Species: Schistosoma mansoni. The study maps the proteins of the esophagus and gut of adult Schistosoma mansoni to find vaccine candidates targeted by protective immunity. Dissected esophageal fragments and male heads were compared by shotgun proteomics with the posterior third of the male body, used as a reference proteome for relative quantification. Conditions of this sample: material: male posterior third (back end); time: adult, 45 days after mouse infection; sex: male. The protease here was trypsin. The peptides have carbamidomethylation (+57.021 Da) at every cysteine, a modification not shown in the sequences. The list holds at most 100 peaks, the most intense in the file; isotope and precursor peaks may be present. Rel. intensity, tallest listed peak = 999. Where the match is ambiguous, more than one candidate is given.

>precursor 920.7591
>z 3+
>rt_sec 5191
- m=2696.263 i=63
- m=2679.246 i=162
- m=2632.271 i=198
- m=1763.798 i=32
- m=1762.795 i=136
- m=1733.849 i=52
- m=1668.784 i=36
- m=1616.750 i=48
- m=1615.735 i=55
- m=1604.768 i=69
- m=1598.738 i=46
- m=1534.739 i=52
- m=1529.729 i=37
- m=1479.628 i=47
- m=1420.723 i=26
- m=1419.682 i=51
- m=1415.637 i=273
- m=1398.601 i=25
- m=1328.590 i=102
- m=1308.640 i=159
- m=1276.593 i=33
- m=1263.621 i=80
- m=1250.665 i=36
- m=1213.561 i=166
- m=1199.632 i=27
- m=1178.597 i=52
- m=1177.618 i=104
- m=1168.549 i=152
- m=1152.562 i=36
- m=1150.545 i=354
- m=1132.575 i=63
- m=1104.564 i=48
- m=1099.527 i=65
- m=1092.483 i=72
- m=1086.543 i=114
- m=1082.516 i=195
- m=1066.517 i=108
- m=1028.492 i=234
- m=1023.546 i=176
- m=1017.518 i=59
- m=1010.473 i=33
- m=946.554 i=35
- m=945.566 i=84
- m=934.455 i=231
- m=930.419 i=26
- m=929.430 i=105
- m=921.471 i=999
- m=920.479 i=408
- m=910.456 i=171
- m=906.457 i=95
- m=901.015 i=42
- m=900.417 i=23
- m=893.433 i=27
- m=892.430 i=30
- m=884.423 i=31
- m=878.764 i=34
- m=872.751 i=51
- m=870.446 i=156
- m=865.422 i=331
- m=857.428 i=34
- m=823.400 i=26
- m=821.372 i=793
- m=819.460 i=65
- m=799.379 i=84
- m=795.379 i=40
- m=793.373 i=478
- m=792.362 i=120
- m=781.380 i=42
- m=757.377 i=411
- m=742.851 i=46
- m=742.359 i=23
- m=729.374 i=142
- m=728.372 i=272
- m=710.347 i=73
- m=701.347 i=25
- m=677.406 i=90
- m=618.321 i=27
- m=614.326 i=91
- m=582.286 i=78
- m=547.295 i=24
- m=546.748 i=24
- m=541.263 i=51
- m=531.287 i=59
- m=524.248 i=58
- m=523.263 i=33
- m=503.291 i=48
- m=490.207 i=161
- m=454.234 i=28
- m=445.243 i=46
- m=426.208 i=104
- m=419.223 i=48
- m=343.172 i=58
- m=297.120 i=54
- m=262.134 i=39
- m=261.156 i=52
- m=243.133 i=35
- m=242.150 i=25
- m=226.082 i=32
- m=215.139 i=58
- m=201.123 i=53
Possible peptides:
* RGEM(ox)PPHIFSISDNAYHNM(ox)LQDR, probability 99%
PTMs: oxidation on M4 and oxidation on M19
Monoisotopic mass: 2759.2544 Da
Error: +0.4 ppm
Matched intensity: 48%
Neutral mass: 2759.255 Da
Residues whose order the peaks leave open: R1-E3, P5-H7, S12-D13, N18-M19, L20-R23
Annotated peaks: y4 531.29; y6 792.36; y7 929.43; y8 1092.48; y8(2+) 546.75; y12 1479.63; b3 343.17; b4 490.21; b7 821.37; b8 934.46; b9(2+) 541.26; b10 1168.55; b13(2+) 742.36; b14(2+) 799.38; b15 1668.78; y5-64 614.33; y6-64 728.37; y7-64 865.42; y8-64 1028.49; y9-64 1099.53; y11-64 1328.59; y12-64 1415.64; y14-64 1615.74; b4-64 426.21; b5-64 523.26; b7-64 757.38; b10-64 1104.56; b10-18 1150.55; b11-18 1263.62; a7 793.37; a8 906.46; y6-64 iso1 729.37; y14-64 iso1 1616.75